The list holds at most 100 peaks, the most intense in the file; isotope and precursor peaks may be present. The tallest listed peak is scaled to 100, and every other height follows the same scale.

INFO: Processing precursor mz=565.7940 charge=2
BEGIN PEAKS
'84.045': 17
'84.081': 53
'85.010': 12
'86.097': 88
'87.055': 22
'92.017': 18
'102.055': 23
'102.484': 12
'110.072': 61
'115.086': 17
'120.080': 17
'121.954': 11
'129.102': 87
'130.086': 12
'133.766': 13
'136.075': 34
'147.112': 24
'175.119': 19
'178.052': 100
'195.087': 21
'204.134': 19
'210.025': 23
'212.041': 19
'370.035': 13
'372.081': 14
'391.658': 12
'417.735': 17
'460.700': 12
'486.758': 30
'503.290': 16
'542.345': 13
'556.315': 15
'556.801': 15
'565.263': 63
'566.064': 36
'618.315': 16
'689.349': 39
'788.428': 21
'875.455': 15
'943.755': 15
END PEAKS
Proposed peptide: TGPSVADAAVSR
Match probability: 0.99
PTMs: none; Calculated mass: 1129.5728 Da; Precursor mass error: +0.6 ppm; Matched intensity: 14%; Precursor neutral mass: 1129.573 Da; Stretches of unproven order: T1-G2, A8-S11
Peak identities:
y1 175.119
y10(2+) 486.758
y5 503.290
y6 618.315
y7 689.349
y8 788.428
y9 875.455

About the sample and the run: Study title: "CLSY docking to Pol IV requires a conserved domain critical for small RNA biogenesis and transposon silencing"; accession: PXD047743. The sample analysed here came from Arabidopsis thaliana. Conditions of this sample: material: flowers, immunoprecipitated. Enzyme: trypsin. Which instrument? Q Exactive.